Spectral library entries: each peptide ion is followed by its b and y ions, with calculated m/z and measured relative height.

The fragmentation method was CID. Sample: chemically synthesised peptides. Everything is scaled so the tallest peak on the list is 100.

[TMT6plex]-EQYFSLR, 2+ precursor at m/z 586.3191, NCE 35
175.1190(20) y1
288.2030(8) y2
343.1870(13) y5²⁺
359.2128(63) b1
375.2350(11) y3
407.2163(4) y6²⁺
487.2714(48) b2
522.3035(27) y4
650.3347(75) b3
685.3668(29) y5
797.4031(89) b4
813.4254(66) y6
884.4351(100) b5
997.5192(54) b6

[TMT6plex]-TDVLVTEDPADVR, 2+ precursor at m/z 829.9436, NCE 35
274.1874(31) y2
331.2179(1) b1
446.2448(14) b2
545.3132(7) b3
557.3042(81) y5
658.3973(11) b4
672.3311(3) y6
757.4657(15) b5
801.3737(1) y7
858.5134(3) b6
902.4214(5) y8
987.5560(7) b7
1001.4898(4) y9
1102.5829(100) b8
1114.5739(4) y10
1213.6423(8) y11
1328.6692(1) y12
1385.6997(24) b11

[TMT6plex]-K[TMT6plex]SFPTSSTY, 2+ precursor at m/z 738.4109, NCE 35
283.1288(5) y2
457.1929(2) y4
459.7943(5) b4²⁺
510.3181(48) b5²⁺
553.8342(68) b6²⁺
587.4281(22) b1
597.3502(100) b7²⁺
647.8740(89) b8²⁺
655.2933(33) y6
674.4601(15) b2
802.3618(6) y7
821.5286(59) b3
889.3938(1) y8
1019.6290(12) b5
1106.6610(9) b6
1193.6930(7) b7
1294.7407(1) b8

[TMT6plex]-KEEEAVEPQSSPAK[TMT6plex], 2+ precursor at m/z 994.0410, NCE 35
358.2652(1) b1
376.2757(23) y1
472.2741(2) y7²⁺
487.3078(8) b2
522.7742(1) b7²⁺
544.3656(21) y3
616.3503(11) b3
631.3976(13) y4
635.3298(13) b9²⁺
718.4297(13) y5
722.3619(5) b11²⁺
745.3929(17) b4
750.8908(2) y12²⁺
815.4121(4) y13²⁺
816.4301(22) b5
846.4882(4) y6
915.4985(42) b6
943.5410(100) y7
1044.5410(63) b7
1072.5836(15) y8
1141.5939(3) b8
1171.6520(6) y9
1242.6891(17) y10
1269.6525(8) b9
1356.6844(12) b10
1371.7317(4) y11
1443.7164(17) b11
1500.7743(10) y12
1611.8064(5) b13

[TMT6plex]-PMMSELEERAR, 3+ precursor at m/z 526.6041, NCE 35
175.1190(13) y1
201.6322(19) y3²⁺
246.1561(11) y2
266.1535(59) y4²⁺
330.6748(2) y5²⁺
387.2169(100) y6²⁺
402.2572(11) y3
451.7382(6) y7²⁺
458.2635(14) b2
495.2542(11) y8²⁺
531.2997(4) y4
560.7744(5) y9²⁺
589.3040(24) b3
626.2947(9) y10²⁺
660.3423(11) y5
666.8281(50) b9²⁺
676.3360(23) b4
702.3467(42) b10²⁺
773.4265(5) y6
805.3785(61) b5
918.4626(8) b6
1047.5052(20) b7
1176.5479(5) b8

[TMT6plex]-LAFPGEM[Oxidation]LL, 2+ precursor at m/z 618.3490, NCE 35
245.1860(3) y2
343.2543(1) b1
392.2214(3) y3
414.2914(8) b2
561.3598(100) b3
675.3382(43) y6
822.4066(7) y7
844.4766(6) b6
991.5120(19) b7
1104.5961(2) b8

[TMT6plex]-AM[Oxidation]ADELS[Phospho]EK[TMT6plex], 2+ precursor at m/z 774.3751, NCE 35
301.2073(12) b1
376.2757(81) y1
393.2040(84) y4²⁺
448.2427(9) b2
457.7253(2) y5²⁺
505.3183(86) y2
515.2388(10) y6²⁺
519.2798(16) b3
624.2750(2) y8²⁺
634.3068(100) b4
672.3167(34) y3
763.3494(26) b5
785.4008(5) y4
876.4334(24) b6
914.4434(3) y5
1029.4703(12) y6
1100.5074(5) y7
1172.4744(10) b8

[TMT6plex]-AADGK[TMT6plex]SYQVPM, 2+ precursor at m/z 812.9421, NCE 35
247.1111(1) y2
301.2073(1) b1
487.2714(12) b3
494.7950(2) b6²⁺
576.3267(4) b7²⁺
627.3235(1) y9²⁺
640.3560(45) b8²⁺
689.8902(100) b9²⁺
738.4166(4) b10²⁺
1138.6128(8) y8
1151.6461(1) b7
1279.7047(2) b8
1378.7731(4) b9

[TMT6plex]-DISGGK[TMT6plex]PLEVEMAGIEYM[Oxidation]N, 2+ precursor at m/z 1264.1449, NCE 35
443.1595(1) y3
458.2812(3) b2
545.3132(3) b3
602.3347(1) b4
659.3562(1) b5
678.4004(12) b9²⁺
727.9346(8) b10²⁺
742.3076(3) y6
792.4559(28) b11²⁺
813.3447(3) y7
857.9761(24) b12²⁺
893.4947(41) b13²⁺
922.0054(76) b14²⁺
944.3852(3) y8
978.5474(34) b15²⁺
1016.6141(41) b6
1043.0687(100) b16²⁺
1073.4279(1) y9
1113.6669(1) b7
1124.6005(27) b17²⁺
1172.4962(1) y10
1198.1182(14) b18²⁺
1226.7509(9) b8
1355.7935(20) b9
1454.8619(16) b10
1511.6757(5) y13
1583.9045(18) b11
1714.9449(12) b12
1785.9821(15) b13
1843.0035(4) b14
1956.0876(7) b15

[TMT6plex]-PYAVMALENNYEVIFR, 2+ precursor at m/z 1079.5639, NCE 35
322.1874(2) y2
327.2230(1) b1
435.2714(8) y3
490.2863(45) b2
527.7695(5) y8²⁺
534.3398(25) y4
561.3234(78) b3
592.2908(3) y9²⁺
660.3918(89) b4
663.3824(8) y5
684.3513(1) y11²⁺
749.8716(5) y12²⁺
791.4323(92) b5
799.4058(2) y13²⁺
826.4457(20) y6
862.4694(100) b6
916.4560(7) y15²⁺
940.4887(20) y7
975.5535(57) b7
1054.5316(60) y8
1104.5961(37) b8
1183.5742(64) y9
1218.6390(11) b9
1296.6583(64) y10
1332.6819(13) b10
1367.6954(79) y11
1495.7452(7) b11
1498.7358(91) y12
1597.8043(39) y13
1624.7878(16) b12
1668.8414(28) y14
1723.8563(10) b13
1831.9048(5) y15
1836.9403(7) b14
1984.0088(10) b15

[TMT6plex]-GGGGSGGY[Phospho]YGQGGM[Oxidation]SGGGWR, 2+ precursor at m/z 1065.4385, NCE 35
344.2131(7) b2
361.1983(4) y2
401.2346(10) b3
418.2197(7) y3
458.2561(13) b4
475.2412(12) y4
532.2626(18) y5
545.2881(16) b5
602.3096(16) b6
614.7618(1) y12²⁺
619.2947(17) y6
659.3310(10) b7
764.7874(2) y14²⁺
766.3301(4) y7
793.2981(5) y15²⁺
823.3516(13) y8
836.8141(3) y16²⁺
865.3249(3) y17²⁺
880.3730(26) y9
893.8356(3) y18²⁺
902.3607(25) b8
922.3463(10) y19²⁺
1008.4316(100) y10
1065.4530(3) y11
1122.4454(20) b10
1228.5164(16) y12
1250.5040(42) b11
1307.5255(18) b12
1364.5470(11) b13
1471.5460(3) y13
1511.5824(12) b14
1528.5675(8) y14
1585.5890(11) y15
1598.6144(2) b15
1655.6359(8) b16
1672.6210(4) y16
1712.6573(6) b17
1729.6425(5) y17
1769.6788(5) b18
1786.6639(3) y18
1843.6854(5) y19
1955.7581(11) b19

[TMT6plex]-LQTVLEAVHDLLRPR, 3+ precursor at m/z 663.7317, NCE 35
271.1821(5) y4²⁺
272.1717(36) y2
327.7241(98) y5²⁺
343.2543(18) b1
385.2376(30) y6²⁺
428.2728(16) y3
453.7670(57) y7²⁺
471.3128(20) b2
503.3012(11) y8²⁺
538.8198(84) y9²⁺
541.3569(21) y4
572.3605(48) b3
603.3411(25) y10²⁺
610.8636(25) b9²⁺
668.3771(41) b10²⁺
671.4290(96) b4
709.4174(18) y12²⁺
724.9192(12) b11²⁺
759.9412(20) y13²⁺
769.4679(43) y6
781.4612(30) b12²⁺
784.5130(57) b5
823.9705(46) y14²⁺
859.5117(88) b13²⁺
906.5268(30) y7
908.0381(41) b14²⁺
913.5556(82) b6
984.5927(79) b7
1005.5952(7) y8
1083.6611(100) b8
1335.7469(23) b10
1561.9152(2) b12

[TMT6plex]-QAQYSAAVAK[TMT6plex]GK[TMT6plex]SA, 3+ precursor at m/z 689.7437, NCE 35
358.2288(27) b1
429.2659(17) b2
474.8158(16) y5²⁺
510.3343(27) y6²⁺
534.3448(8) y3
557.3245(34) b3
559.8685(17) y7²⁺
591.3663(44) y4
595.3871(23) y8²⁺
630.9056(77) y9²⁺
674.4216(27) y10²⁺
720.3878(17) b4
738.9324(27) b10²⁺
755.9533(25) y11²⁺
767.4431(14) b11²⁺
807.4199(11) b5
819.9826(41) y12²⁺
855.5012(100) y13²⁺
878.4570(16) b6
946.0721(3) b12²⁺
948.6243(34) y5
949.4941(34) b7
1019.6614(27) y6
1048.5625(17) b8
1118.7297(8) y7
1119.5996(11) b9
1189.7668(6) y8
1260.8040(3) y9
1347.8361(3) y10
1510.8993(2) y11

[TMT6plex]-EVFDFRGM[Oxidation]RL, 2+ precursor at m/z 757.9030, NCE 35
359.2128(7) b1
398.2184(2) y6²⁺
455.7318(3) y7²⁺
458.2812(11) b2
492.2599(3) y4
512.2767(2) b6²⁺
529.2660(3) y8²⁺
578.8002(10) y9²⁺
605.3496(4) b3
614.3051(2) b8²⁺
648.3610(5) y5
692.3557(46) b9²⁺
720.3766(100) b4
795.4294(42) y6
910.4564(1) y7
1023.5461(4) b6
1156.5931(2) y9